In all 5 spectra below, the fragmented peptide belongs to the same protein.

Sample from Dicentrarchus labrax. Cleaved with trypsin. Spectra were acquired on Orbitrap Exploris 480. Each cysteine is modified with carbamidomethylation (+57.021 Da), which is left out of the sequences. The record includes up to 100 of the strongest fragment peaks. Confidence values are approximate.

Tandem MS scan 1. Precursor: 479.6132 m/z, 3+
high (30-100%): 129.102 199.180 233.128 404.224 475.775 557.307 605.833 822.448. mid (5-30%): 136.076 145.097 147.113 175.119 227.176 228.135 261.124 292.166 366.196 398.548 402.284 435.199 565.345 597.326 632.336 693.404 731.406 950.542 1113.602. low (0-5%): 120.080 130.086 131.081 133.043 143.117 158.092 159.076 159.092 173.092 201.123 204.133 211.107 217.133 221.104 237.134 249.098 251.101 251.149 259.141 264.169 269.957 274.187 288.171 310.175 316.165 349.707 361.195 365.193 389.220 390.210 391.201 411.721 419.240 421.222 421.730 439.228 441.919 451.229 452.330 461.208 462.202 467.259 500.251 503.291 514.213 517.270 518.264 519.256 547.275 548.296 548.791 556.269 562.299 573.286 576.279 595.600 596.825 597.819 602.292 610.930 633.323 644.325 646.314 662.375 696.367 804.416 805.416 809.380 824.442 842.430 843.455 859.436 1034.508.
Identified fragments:
- y1, 175.119
- y2, 274.187
- y3, 402.284
- y4, 565.345
- y5, 693.404
- y6, 822.448
- y7, 950.542
- y7^2, 475.775
- y8, 1113.602
- y8^2, 557.307
- y9^2, 605.833
- y9^3, 404.224
- y10^2, 662.375
- y10^3, 441.919
- b2, 227.176
- y1-NH3, 158.092
- y6-NH3, 805.416
- y7-NH3^2, 467.259
- y8-H2O^2, 548.296
- y8-NH3^2, 548.791
- y9-H2O^2, 596.825
- a2, 199.180
- internal-PY-CO, 233.128
- internal-PY, 261.124
- internal-YK-CO, 264.169
- internal-YK, 292.166
- internal-PYK, 389.220
- internal-PYKE, 518.264
- internal-PYKEQY, 809.380
- imm. Y, 136.076
Proposed peptides:
  LLPYKEQYKVR | 99%

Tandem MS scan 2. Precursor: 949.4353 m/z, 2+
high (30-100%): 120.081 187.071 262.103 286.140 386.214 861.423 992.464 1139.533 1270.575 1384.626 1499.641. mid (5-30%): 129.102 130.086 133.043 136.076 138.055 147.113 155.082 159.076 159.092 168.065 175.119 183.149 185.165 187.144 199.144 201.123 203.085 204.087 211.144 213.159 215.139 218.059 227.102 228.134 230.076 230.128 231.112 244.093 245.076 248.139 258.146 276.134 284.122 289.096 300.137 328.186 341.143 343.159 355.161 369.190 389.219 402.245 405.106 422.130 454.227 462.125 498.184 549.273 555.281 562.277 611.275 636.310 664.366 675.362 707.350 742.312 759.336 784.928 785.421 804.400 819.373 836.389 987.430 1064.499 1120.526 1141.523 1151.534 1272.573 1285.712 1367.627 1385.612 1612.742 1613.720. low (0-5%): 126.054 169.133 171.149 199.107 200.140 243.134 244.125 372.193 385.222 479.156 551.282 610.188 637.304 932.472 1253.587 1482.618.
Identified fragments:
- y1, 175.119
- y3, 402.245
- y4, 562.277
- y5, 675.362
- y6, 804.400
- y7, 861.423
- y8, 992.464
- y9, 1139.533
- y10, 1270.575
- y11, 1384.626
- y12, 1499.641
- y13, 1612.742
- b2, 187.071
- b3, 286.140
- b7, 759.336
- y3-NH3, 385.222
- y12-NH3, 1482.618
- b6-NH3, 611.275
- b7-NH3, 742.312
- a2, 159.076
- a3, 258.146
- internal-VL-CO, 185.165
- internal-NL-CO, 200.140
- internal-VL, 213.159
- internal-EI-CO, 215.139
- internal-NL, 228.134
- internal-DN, 230.076
- internal-EI, 243.134
- internal-VLD, 328.186
- internal-LDN, 343.159
- imm. F, 120.081
- imm. C(cam), 133.043
Proposed peptides:
  GEVLDNMFMGEICNLR | 99%

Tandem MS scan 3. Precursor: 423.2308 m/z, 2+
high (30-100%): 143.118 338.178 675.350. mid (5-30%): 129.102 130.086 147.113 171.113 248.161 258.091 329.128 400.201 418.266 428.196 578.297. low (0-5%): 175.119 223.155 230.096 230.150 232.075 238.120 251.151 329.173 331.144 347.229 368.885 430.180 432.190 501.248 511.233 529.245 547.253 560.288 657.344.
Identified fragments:
- y1, 147.113
- y2, 248.161
- y3, 347.229
- y4, 418.266
- y5, 578.297
- y6, 675.350
- y6^2, 338.178
- b2, 171.113
- b4, 428.196
- y1-H2O, 129.102
- y1-NH3, 130.086
- y2-H2O, 230.150
- y5-H2O, 560.288
- y6-H2O, 657.344
- y6-H2O^2, 329.173
- a2, 143.118
- a4, 400.201
- internal-PC-CO, 230.096
- internal-CA, 232.075
- internal-PC, 258.091
- internal-PCA, 329.128
- internal-CAV, 331.144
- internal-CAVT, 432.190
- internal-PCAVT, 529.245
Proposed peptides:
  GIPCAVTK | 99%

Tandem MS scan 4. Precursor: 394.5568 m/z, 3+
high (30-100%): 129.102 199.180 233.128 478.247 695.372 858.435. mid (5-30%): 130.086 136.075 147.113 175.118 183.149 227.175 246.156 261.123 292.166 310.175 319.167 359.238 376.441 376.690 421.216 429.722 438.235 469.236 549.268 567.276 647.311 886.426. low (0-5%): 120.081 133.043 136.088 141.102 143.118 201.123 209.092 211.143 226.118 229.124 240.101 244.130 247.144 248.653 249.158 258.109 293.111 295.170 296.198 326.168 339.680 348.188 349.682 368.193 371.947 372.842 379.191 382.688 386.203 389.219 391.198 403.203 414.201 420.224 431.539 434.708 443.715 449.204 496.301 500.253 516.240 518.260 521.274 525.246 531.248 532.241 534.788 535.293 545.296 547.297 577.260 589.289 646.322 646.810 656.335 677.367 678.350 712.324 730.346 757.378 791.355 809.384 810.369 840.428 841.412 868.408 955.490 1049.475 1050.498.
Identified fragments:
- y1, 147.113
- y2, 310.175
- y3, 438.235
- y4, 567.276
- y5, 695.372
- y5^2, 348.188
- y6, 858.435
- y6^2, 429.722
- y7, 955.490
- y7^2, 478.247
- y7^3, 319.167
- y8^2, 534.788
- b2, 227.175
- y1-H2O, 129.102
- y1-NH3, 130.086
- y2-H2O, 292.166
- y3-H2O, 420.224
- y4-H2O, 549.268
- y5-H2O, 677.367
- y5-NH3, 678.350
- y5-NH3^2, 339.680
- y6-H2O, 840.428
- y6-NH3, 841.412
- y7-H2O^2, 469.236
- a2, 199.180
- internal-LP-CO, 183.149
- internal-LP, 211.143
- internal-PY-CO, 233.128
- internal-EQ, 258.109
- internal-PY, 261.123
- internal-KEQ-H2O, 368.193
- internal-KEQ, 386.203
- internal-PYK, 389.219
- internal-PYKE, 518.260
- internal-PYKEQ, 646.322
- internal-PYKEQY, 809.384
- imm. Y, 136.075
- y8^2 iso1, 535.293
Proposed peptides:
  LLPYKEQYK | 99%

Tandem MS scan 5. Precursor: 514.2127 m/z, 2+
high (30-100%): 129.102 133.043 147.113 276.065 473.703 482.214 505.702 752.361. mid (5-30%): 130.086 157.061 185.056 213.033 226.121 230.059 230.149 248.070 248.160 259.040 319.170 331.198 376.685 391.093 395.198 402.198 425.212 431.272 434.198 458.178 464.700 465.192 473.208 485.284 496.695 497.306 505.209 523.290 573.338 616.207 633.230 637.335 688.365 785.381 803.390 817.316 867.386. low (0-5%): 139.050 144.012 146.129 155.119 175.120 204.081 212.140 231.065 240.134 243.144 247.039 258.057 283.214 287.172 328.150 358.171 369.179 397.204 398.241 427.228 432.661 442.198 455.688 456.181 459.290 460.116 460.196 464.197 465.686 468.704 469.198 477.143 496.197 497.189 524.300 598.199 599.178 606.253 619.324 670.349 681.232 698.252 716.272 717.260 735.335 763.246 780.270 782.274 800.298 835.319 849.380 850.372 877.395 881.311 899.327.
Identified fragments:
- y1, 147.113
- y2, 248.160
- y3, 395.198
- y4, 523.290
- y5, 637.335
- y5^2, 319.170
- y6, 752.361
- y6^2, 376.685
- y7, 867.386
- y7^2, 434.198
- b2, 276.065
- b3, 391.093
- b5, 633.230
- b6, 780.270
- b7, 881.311
- y1-H2O, 129.102
- y1-NH3, 130.086
- y2-H2O, 230.149
- y3-CH4SO, 331.198
- y4-CH4SO, 459.290
- y5-CH4SO, 573.338
- y5-H2O, 619.324
- y5-CH4SO^2, 287.172
- y6-CH4SO, 688.365
- y6-NH3, 735.335
- y7-CH4SO, 803.390
- y7-H2O, 849.380
- y7-NH3, 850.372
- y7-CH4SO^2, 402.198
- b2-H2O, 258.057
- b5-NH3, 616.207
- b6-CH4SO, 716.272
- b6-NH3, 763.246
- b7-CH4SO, 817.316
- a1, 133.043
- a2, 248.070
- precursor-CH4SO^2, 482.214
- precursor-H2O^2, 505.209
- precursor-NH3^2, 505.702
- internal-NK, 243.144
- internal-DNK, 358.171
Proposed peptides:
  CDDNKM[Oxidation]TK | 99%

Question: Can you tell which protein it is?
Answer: Complement component 6, duplicate 2 (LOC127370008, A0A8C4NZE6).

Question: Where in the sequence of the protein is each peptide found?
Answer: GEVLDNMFMGEICNLR (304-319), CDDNKMTK (520-527), GIPCAVTK (596-603), LLPYKEQYK (814-822), LLPYKEQYKVR (814-824).

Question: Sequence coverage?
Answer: Coverage by residue: 43 of 1035 (4%).